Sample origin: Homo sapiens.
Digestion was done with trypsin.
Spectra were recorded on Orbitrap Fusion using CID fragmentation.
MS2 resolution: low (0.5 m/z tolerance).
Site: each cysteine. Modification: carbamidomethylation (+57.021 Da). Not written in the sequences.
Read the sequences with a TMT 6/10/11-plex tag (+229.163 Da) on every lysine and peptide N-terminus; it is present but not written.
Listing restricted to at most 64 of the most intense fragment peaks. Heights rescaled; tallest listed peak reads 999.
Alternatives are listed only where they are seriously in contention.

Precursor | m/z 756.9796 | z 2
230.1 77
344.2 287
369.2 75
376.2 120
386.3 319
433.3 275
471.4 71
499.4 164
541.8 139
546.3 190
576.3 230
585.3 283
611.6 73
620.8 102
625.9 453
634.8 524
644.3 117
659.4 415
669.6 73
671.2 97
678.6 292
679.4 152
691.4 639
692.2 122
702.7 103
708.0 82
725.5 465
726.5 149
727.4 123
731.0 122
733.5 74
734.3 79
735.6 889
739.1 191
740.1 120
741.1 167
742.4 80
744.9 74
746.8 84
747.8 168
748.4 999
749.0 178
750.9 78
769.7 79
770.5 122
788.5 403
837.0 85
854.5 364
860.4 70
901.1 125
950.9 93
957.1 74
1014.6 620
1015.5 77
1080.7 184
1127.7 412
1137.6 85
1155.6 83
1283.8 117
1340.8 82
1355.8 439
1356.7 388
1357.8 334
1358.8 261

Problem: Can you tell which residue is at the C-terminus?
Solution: Lysine, symbol K.

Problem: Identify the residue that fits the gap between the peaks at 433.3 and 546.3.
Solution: Observed 113.0, residue mass 113.1, matched to leucine or isoleucine (L/I).

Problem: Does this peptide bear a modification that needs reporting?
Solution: No, there is none to report.

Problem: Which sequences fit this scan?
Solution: RIPEEILGK
Confidence: 99%

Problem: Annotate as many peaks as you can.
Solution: y1 (376.2), b1 (386.3), y2 (433.3), a2 (471.4), b2 (499.4), y3 (546.3), y4 (659.4), b4 (725.5), b4+i (726.5), prec-H2O^2 (748.4), y5-H2O (770.5), y5 (788.5), b5 (854.5), y7 (1014.6), y7+i (1015.5), b7 (1080.7), y8 (1127.7), b8 (1137.6)

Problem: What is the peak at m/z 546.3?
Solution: m/z 546.3 is labelled y3, which refers to the last 3 residues (LGK), charge 1+.

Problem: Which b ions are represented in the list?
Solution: b1, b2, b4, b5, b7 and b8.

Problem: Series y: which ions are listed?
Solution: y1, y2, y3, y4, y5, y7 and y8.